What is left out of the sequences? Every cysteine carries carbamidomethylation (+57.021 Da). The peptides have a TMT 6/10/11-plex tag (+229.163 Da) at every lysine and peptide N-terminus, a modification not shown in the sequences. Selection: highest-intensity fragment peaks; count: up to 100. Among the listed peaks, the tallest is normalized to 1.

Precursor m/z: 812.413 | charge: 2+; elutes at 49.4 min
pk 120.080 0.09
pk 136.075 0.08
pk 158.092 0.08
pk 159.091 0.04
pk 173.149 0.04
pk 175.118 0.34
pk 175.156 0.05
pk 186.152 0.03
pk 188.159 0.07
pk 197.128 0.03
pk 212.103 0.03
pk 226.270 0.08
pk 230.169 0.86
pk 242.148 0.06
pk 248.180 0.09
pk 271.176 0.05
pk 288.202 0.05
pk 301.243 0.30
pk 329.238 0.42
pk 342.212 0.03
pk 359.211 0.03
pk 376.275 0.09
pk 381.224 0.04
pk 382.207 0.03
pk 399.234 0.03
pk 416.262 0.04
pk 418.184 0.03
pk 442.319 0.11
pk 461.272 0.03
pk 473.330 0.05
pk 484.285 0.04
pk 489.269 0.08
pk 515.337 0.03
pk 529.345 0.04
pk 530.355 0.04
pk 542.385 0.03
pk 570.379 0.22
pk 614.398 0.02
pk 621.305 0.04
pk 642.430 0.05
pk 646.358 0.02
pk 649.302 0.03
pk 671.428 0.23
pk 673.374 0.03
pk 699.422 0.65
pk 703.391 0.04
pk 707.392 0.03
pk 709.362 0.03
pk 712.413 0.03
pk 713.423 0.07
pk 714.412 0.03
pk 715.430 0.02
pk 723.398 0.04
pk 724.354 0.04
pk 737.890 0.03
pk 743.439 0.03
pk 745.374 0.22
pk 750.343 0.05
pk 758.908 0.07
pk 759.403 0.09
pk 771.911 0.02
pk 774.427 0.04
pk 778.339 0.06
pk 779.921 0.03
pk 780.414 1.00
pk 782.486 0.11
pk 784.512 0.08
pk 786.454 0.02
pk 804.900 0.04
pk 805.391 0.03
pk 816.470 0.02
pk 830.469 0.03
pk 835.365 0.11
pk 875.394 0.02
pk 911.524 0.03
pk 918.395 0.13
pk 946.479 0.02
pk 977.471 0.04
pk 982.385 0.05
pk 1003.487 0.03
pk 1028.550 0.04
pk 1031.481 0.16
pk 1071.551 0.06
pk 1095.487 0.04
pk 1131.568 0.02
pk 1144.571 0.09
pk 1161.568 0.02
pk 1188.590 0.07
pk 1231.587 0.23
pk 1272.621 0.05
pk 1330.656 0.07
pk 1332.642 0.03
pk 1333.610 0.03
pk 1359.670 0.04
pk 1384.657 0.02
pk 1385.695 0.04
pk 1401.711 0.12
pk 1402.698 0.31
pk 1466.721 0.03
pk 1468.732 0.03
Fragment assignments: 158.09 is y1-NH3; 175.12 is y1; 230.17 is cleaved tag; 271.18 is y2-NH3; 288.20 is y2; 301.24 is a1; 329.24 is b1; 399.23 is y3-NH3; 416.26 is y3; 461.27 is a2; 489.27 is b2; 529.35 is y4; 621.31 is a3; 642.43 is y5; 649.30 is b3; 750.34 is a4; 778.34 is b4; 780.41 is precursor-CH4SO 2+; 782.49 is y7-CH4SO; 835.37 is b5; 918.40 is b6-CH4SO; 982.39 is b6; 1031.48 is b7-CH4SO; 1095.49 is b7; 1144.57 is b8-CH4SO; 1231.59 is y10-CH4SO; 1272.62 is b9-CH4SO
Peptide candidates:
1) VCCEGM(+15.99)LIQLR 99%
Modifications: oxidation on M6; Theoretical neutral mass: 1622.8145 Da; Intensity explained: 50%; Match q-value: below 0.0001; Species: Homo sapiens

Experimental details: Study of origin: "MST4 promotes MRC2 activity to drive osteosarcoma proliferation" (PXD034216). Organism(s): Homo sapiens. Experimental condition: strain: SaOS-2; material: osteosarcoma cells; tmt mix: MST4 overexpression and empty vector control, three replicates each. Proteins were cut into peptides with trypsin. Instrument: Orbitrap Fusion, HCD.